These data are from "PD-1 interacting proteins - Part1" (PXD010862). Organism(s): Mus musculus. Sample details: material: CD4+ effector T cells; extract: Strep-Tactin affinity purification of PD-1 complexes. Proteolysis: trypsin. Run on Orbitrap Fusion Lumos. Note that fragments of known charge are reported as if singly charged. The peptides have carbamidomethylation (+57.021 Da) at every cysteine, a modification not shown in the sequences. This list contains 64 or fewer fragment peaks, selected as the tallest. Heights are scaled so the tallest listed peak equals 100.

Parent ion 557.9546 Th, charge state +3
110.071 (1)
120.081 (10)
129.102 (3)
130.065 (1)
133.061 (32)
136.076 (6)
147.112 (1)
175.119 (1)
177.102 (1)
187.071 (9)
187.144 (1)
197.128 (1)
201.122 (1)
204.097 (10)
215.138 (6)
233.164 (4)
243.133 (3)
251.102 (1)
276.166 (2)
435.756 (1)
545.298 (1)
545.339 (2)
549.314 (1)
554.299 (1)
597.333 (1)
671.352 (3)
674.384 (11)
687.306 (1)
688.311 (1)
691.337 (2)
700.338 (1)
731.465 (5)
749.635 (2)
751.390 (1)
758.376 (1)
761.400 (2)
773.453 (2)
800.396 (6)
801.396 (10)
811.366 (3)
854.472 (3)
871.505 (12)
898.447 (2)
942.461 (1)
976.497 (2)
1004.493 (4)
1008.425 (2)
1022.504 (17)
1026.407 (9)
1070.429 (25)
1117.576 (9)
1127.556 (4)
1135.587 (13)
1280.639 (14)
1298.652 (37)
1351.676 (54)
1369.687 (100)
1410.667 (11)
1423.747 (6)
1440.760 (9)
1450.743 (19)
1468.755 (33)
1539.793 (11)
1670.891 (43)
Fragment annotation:
m/z 110.071: H immonium
m/z 133.061: y1
m/z 136.076: Y immonium
m/z 187.071: y2-NH3
m/z 204.097: y2
m/z 215.138: a2
m/z 243.133: b2
m/z 691.337: b5
m/z 761.400: b13-H2O^2
m/z 1004.493: b8-H2O
m/z 1022.504: b8
m/z 1117.576: b9-H2O
m/z 1135.587: b9
m/z 1280.639: b10-H2O
m/z 1298.652: b10
m/z 1351.676: b11-H2O
m/z 1369.687: b11
m/z 1440.760: a12
m/z 1450.743: b12-H2O
m/z 1468.755: b12
m/z 1539.793: b13
Rank 1: ELYERPPHLYAVAN
ID confidence: 0.99
Not ruled out: nothing close
Elemental formula: C77H114N20O22; Mass error: +0.2 ppm; From protein: Unconventional myosin-Ig (Myo1g, Q5SUA5); Protein positions: 76-89; Precursor neutral mass: 1670.842 Da; Cleavage: one end was not made by the enzyme